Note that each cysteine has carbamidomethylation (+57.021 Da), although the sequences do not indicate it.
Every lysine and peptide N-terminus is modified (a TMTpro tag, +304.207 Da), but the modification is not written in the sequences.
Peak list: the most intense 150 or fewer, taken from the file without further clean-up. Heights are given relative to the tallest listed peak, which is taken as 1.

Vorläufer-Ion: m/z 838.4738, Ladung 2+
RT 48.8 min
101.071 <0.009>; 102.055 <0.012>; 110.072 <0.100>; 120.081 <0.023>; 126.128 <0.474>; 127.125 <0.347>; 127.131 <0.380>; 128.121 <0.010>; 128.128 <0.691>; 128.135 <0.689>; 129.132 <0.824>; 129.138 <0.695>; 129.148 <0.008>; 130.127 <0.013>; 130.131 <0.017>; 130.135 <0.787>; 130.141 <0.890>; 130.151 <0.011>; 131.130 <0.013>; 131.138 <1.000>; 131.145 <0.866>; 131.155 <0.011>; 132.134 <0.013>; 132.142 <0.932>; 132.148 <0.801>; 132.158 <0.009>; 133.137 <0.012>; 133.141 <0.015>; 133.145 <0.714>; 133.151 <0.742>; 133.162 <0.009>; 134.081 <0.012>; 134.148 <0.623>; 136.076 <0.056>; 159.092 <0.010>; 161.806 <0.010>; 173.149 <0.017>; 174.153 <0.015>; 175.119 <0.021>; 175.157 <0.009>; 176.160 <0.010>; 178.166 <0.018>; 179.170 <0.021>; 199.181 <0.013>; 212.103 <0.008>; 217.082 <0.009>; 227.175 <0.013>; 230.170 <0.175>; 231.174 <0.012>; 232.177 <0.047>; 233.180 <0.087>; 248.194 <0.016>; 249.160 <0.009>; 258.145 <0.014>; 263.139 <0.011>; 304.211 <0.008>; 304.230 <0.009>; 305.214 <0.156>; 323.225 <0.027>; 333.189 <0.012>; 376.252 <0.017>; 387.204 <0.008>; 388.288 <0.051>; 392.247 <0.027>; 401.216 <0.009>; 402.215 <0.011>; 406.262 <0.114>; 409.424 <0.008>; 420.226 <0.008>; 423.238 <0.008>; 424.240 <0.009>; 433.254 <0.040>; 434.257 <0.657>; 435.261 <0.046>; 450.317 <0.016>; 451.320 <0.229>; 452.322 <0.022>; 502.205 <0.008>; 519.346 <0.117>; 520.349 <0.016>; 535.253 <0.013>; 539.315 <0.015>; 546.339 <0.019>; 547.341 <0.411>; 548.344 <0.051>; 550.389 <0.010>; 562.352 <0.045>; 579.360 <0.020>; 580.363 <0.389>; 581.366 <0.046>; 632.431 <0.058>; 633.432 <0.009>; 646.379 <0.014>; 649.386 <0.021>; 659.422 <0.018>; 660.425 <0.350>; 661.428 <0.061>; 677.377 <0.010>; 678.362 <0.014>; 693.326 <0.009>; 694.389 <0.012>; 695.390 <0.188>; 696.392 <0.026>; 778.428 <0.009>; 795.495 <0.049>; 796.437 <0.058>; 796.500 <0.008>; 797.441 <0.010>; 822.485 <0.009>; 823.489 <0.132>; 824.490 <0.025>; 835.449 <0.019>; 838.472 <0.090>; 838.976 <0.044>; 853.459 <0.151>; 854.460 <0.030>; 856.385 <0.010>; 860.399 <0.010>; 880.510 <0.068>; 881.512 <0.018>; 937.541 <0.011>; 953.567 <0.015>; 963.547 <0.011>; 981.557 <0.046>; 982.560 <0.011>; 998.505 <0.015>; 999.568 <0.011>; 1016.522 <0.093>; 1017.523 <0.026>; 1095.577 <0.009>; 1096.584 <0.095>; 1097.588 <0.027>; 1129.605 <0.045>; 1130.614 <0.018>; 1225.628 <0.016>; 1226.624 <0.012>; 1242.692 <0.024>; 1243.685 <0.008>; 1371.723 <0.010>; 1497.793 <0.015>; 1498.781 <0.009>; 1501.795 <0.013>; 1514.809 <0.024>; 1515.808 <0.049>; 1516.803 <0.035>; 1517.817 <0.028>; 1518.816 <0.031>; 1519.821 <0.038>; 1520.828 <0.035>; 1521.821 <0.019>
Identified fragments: 102.055 is immonium E; 126.128 is reporter ion; 127.125 is reporter ion; 127.131 is reporter ion; 128.128 is reporter ion; 128.135 is reporter ion; 129.132 is reporter ion; 129.138 is reporter ion; 130.127 is reporter ion; 130.131 is reporter ion; 130.135 is reporter ion; 130.141 is reporter ion; 131.130 is reporter ion; 131.138 is reporter ion; 131.145 is reporter ion; 132.134 is reporter ion; 132.142 is reporter ion; 132.148 is reporter ion; 133.137 is reporter ion; 133.141 is reporter ion; 133.145 is reporter ion; 133.151 is reporter ion; 134.148 is reporter ion; 136.076 is immonium Y; 199.181 is IL-CO internal; 217.082 is TN[Deamidated] internal; 227.175 is IL internal; 305.214 is whole tag; 406.262 is a1; 434.257 is b1; 435.261 is b1 iso1; 451.320 is y1; 452.322 is y1 iso1; 519.346 is a2; 520.349 is a2 iso1; 547.341 is b2; 548.344 is b2 iso1; 562.352 is y2-H2O; 580.363 is y2; 581.366 is y2 iso1; 632.431 is a3; 633.432 is a3 iso1; 660.425 is b3; 661.428 is b3 iso1; 677.377 is y3-H2O; 678.362 is y3-NH3; 695.390 is y3; 696.392 is y3 iso1; 778.428 is y4-H2O; 795.495 is a4; 796.437 is y4; 796.500 is a4 iso1; 797.441 is y4 iso1; 823.489 is b4; 824.490 is b4 iso1; 835.449 is y5-H2O; 838.472 is p(2+); 838.976 is p(2+) iso1; 853.459 is y5; 854.460 is y5 iso1; 880.510 is b5; 881.512 is b5 iso1; 953.567 is a6; 963.547 is b6-H2O; 981.557 is b6; 982.560 is b6 iso1; 998.505 is y6-H2O; 1016.522 is y6; 1017.523 is y6 iso1; 1096.584 is b7; 1097.588 is b7 iso1; 1129.605 is y7; 1130.614 is y7 iso1; 1225.628 is b8; 1226.624 is b8 iso1; 1242.692 is y8; 1243.685 is y8 iso1
Assignment: EILYGTN[Deamidated]EK, probability 99%
Mods: deamidation on N7; Elemental formula: C63[13C]14H124N12[15N]4O24; Error: +0.3 ppm; Cleavages seen: 8 of 8; Residues the ladder does not order: none

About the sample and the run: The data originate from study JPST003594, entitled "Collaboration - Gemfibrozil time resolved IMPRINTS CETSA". The material is from Homo sapiens. Recorded for this sample: strain: PC3; fraction: 8. Protease for the digest: trypsin. Acquired on Q Exactive with HCD.